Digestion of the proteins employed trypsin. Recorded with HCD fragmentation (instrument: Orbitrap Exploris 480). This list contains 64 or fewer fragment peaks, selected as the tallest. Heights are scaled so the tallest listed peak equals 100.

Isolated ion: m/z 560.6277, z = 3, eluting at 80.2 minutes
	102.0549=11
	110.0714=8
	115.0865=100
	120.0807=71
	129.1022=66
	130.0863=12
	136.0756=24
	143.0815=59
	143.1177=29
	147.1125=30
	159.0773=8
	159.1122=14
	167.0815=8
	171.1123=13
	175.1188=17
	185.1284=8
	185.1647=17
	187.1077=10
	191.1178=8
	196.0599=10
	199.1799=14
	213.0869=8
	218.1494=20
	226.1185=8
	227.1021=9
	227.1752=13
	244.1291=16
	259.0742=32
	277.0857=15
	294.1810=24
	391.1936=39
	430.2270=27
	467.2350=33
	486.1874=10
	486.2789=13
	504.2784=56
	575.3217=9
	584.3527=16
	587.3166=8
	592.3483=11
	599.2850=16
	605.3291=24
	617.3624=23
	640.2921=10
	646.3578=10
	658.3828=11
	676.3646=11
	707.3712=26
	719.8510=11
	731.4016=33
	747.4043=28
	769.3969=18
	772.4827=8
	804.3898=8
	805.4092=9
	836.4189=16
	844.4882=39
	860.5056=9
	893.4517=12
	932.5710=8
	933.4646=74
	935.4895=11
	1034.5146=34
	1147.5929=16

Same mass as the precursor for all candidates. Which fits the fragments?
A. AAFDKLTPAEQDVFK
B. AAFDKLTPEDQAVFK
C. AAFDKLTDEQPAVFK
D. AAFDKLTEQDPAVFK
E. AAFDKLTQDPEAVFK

Answer: B

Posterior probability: 0.99
Peak assignments: 147.1125: y1+; 294.1810: y2+; 592.3483: y5+; 707.3712: y6+; 836.4189: y7+; 933.4646: y8+; 467.2350: y8++; 1034.5146: y9+; 1147.5929: y10+; 769.3969: y13++; 143.0815: b2+; 646.3578: b6+; 747.4043: b7+; 129.1022: y1-H2O+; 130.0863: y1-NH3+; 575.3217: y5-NH3+; 115.0865: a2+; 143.1177: AV-CO internal; 171.1123: AV internal; 227.1021: PE internal; 244.1291: DK internal; 504.2784: FDKL internal; 640.2921: PEDQAV internal; 102.0549: Imm-E; 120.0807: Imm-F